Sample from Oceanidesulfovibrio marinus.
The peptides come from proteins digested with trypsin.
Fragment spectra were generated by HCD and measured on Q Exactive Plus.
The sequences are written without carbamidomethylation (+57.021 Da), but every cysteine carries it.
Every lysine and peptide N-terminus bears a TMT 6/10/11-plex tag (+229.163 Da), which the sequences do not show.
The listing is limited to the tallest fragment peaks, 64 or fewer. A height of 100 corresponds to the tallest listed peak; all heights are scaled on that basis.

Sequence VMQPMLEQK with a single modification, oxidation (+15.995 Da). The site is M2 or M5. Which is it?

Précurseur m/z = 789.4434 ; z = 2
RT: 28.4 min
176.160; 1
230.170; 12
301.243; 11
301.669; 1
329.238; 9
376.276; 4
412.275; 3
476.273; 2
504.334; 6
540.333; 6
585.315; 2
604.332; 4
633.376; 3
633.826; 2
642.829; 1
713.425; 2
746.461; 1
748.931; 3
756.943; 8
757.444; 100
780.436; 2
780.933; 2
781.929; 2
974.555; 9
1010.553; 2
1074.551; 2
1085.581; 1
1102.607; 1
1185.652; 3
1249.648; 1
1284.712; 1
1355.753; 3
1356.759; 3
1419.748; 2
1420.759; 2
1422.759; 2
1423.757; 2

M2 is the modified position, so the peptide reads VM(ox)QPMLEQK. Modification at M2 explains b2 at 476.273, b3 at 604.332 and y6 at 974.555; modification at M5 does not.

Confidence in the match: almost certain
Peak labels: tag ion (230.17); a1 (301.24); b1 (329.24); y1 (376.28); b2-CH4SO (412.28); b2 (476.27); y2 (504.33); b3-CH4SO (540.33); b3 (604.33); y3 (633.38); y4 (746.46); parent-CH4SO 2+ (757.44); parent-H2O 2+ (780.44); parent-NH3 2+ (780.93); y6 (974.56); b7-CH4SO (1010.55); b7 (1074.55); y7-NH3 (1085.58); y7 (1102.61); y8-CH4SO (1185.65); y8 (1249.65)